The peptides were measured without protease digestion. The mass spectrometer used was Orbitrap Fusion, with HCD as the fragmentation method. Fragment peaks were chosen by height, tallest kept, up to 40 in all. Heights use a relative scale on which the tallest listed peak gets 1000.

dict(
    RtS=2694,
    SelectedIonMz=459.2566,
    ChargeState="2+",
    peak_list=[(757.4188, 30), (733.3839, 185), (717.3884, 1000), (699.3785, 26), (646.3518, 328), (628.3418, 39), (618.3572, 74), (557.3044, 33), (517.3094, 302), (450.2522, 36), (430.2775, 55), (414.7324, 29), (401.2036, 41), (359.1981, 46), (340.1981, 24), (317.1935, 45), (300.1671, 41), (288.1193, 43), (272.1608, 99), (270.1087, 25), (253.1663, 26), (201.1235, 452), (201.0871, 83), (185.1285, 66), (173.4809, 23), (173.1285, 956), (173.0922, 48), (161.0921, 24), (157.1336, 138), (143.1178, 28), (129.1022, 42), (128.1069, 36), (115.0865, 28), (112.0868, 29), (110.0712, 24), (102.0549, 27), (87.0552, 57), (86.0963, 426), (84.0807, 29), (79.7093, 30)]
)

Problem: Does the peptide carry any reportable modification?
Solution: Negative.

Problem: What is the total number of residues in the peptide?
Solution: Peptide length = 9 residues.

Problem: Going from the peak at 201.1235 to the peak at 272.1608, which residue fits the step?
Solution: Peak-to-peak difference 71.0373; matches alanine (A), residue mass 71.0371.

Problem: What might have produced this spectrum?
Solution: SLAESLRAA, high, 99%

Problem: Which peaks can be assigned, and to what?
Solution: 161.0921 y2 | 317.1935 y3 | 430.2775 y4 | 517.3094 y5 | 646.3518 y6 | 717.3884 y7 | 359.1981 y7++ | 201.1235 b2 | 272.1608 b3 | 401.2036 b4 | 757.4188 b7 | 414.7324 b8++ | 300.1671 y3-NH3 | 628.3418 y6-H2O | 699.3785 y7-H2O | 173.1285 a2 | 450.2522 prec-H2O++ | 157.1336 internal LA-CO | 173.0922 internal AE-CO | 185.1285 internal LA | 201.0871 internal AE | 270.1087 internal AES-H2O | 288.1193 internal AES | 86.0963 imm L/I | 102.0549 imm E | 112.0868 imm R-NH3

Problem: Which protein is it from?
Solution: Angiogenic factor with G patch and FHA domains 1 (AGGF1, Q8N302), residues 189 to 197.

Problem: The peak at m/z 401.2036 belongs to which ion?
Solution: Peak m/z 401.2036 -> b4: the first 4 residues (SLAE), charge 1+.

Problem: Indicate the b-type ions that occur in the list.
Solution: b2, b3, b4, b7 and b8.

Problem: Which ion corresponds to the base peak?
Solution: Ion: y7. m/z: 717.3884. Corresponds to the last 7 residues (AESLRAA), charge 1+.